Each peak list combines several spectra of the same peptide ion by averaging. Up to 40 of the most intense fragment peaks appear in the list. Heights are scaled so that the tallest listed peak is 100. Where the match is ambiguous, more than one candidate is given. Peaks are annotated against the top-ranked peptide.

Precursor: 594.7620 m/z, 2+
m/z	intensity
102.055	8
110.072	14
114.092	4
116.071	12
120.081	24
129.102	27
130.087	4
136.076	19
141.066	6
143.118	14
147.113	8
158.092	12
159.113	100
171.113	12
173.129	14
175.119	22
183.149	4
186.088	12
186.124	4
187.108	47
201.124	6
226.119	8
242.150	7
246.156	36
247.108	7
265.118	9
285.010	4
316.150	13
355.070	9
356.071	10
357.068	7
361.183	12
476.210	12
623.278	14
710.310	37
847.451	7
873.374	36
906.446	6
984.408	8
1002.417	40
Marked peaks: y1 = 175.119, y2 = 246.156, y3 = 361.183, y4 = 476.210, y5 = 623.278, y6 = 710.310, y7 = 873.374, y8 = 1002.417, b2 = 187.108, b3 = 316.150, y1-NH3 = 158.092, y8-H2O = 984.408, a2 = 159.113, immonium E = 102.055, immonium F = 120.081, immonium Y = 136.076
Best candidate: SVEYSFDDAR
Posterior probability: 0.99
Other candidates: n/a
Chemical formula: C51H73N13O20; Matched intensity: 67%; Cleavages seen: 8 of 9

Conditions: Sample species: Escherichia coli. The data were collected using HCD fragmentation.